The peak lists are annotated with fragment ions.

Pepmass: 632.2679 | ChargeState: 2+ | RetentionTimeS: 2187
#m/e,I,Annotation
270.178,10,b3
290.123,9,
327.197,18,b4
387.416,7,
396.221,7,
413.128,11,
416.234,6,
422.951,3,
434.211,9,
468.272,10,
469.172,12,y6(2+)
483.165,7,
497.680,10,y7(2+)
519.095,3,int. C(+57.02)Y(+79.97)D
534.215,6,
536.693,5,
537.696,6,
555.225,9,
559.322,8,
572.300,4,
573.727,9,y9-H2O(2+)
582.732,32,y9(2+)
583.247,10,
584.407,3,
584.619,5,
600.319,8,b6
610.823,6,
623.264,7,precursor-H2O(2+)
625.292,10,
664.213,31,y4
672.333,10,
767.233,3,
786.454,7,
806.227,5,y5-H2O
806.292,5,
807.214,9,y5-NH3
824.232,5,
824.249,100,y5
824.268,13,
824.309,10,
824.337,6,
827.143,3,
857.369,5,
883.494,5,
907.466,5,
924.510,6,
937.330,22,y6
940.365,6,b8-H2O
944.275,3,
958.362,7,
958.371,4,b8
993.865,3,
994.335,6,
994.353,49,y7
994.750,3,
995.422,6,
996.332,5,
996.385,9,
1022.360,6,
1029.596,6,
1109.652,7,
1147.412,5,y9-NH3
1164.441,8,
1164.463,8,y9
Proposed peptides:
  VGLGIC(+57.02)Y(+79.97)DMR | 0.99
PTMs: carbamidomethylation on C6 and phosphorylation on Y7; Calculated monoisotopic mass: 1262.5189 Da; Error: +1.9 ppm; Explained intensity: 54%; Backbone bonds with an ion: 6 of 9; Source protein: Omega-amidase NIT2 (NIT2, Q9NQR4); Species: Homo sapiens; Residues the ladder does not order: G2-L3, Y7-D8, M9-R10

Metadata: The sample was prepared from Homo sapiens. Recorded for this sample: strain: HEK293T; material: cell lysate; extract: TiO2 phosphopeptide enrichment. The proteins underwent trypsin digestion.